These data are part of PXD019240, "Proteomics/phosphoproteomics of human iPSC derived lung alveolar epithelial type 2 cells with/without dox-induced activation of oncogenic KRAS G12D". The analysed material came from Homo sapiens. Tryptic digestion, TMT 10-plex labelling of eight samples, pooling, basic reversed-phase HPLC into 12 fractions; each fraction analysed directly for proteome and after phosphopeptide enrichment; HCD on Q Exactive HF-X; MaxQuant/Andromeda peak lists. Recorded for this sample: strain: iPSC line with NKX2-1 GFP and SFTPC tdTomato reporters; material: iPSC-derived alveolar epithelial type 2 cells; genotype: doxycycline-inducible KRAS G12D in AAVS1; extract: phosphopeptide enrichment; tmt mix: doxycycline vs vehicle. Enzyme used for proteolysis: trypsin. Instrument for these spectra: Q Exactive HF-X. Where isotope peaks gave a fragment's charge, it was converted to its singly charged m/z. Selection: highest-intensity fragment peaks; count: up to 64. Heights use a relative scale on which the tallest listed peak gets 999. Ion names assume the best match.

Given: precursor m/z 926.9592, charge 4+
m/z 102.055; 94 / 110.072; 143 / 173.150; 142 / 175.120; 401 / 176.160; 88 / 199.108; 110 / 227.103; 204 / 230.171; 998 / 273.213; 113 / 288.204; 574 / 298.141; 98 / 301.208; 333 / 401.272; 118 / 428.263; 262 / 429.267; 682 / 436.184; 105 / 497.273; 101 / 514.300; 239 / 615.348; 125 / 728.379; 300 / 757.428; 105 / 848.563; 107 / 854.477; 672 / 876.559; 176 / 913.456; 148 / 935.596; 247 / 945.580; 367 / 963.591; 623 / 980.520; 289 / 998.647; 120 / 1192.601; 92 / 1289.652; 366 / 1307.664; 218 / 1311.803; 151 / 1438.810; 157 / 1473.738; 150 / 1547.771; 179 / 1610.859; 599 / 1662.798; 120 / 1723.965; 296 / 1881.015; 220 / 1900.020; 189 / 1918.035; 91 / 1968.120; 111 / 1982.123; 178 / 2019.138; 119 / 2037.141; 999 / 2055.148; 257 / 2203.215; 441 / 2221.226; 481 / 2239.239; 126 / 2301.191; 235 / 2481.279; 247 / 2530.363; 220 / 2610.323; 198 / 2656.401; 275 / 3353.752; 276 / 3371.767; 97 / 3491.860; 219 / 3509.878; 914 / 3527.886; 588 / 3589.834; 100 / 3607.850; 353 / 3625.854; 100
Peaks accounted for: [(102.06, "imm E"), (175.12, "y1"), (230.17, "cleaved tag"), (273.21, "a1"), (288.20, "y2"), (301.21, "b1"), (401.27, "a2"), (429.27, "b2"), (497.27, "y4-NH3"), (514.30, "y4"), (615.35, "y5"), (728.38, "b5"), (757.43, "y7"), (854.48, "y8"), (913.46, "b7"), (980.52, "y10-H3PO4"), (1192.60, "y12-H3PO4"), (1289.65, "y13-H3PO4"), (1438.81, "b10"), (1473.74, "y15-H3PO4"), (2301.19, "b16-NH3"), (2610.32, "b19-NH3")]
Candidate sequences:
1) [TMT6plex]-AQPSDNAPAK[TMT6plex]GNK[TMT6plex]S[Phospho]PSPPDGS[Phospho]PAATPEIR (probable, 85%)
2) [TMT6plex]-AQPSDNAPAK[TMT6plex]GNK[TMT6plex]SPS[Phospho]PPDGS[Phospho]PAATPEIR (outside chance, 5%)
3) [TMT6plex]-AQPSDNAPAK[TMT6plex]GNK[TMT6plex]S[Phospho]PS[Phospho]PPDGSPAATPEIR (outside chance, 5%)
Too few site-determining ions to place the modification firmly.
Modifications: a TMT 6/10/11-plex tag on the N-terminus, a TMT 6/10/11-plex tag on K10, a TMT 6/10/11-plex tag on K13, phosphorylation on S14 and phosphorylation on S21; Chemical formula: C144[13C]12H255N40[15N]3O56P2; Monoisotopic mass: 3703.8217 Da; Error: -3.8 ppm; Explained intensity: 37%; Backbone bonds with an ion: 11 of 28; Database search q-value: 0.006; Protein: Myc box-dependent-interacting protein 1 (BIN1, O00499); Position in protein: 283-311; Protein's organism: Homo sapiens; Neutral mass: 3703.808 Da; Order not fixed by the main ion series: P3-D5, N6-A7, P8-K10, G11-S21, P26-E27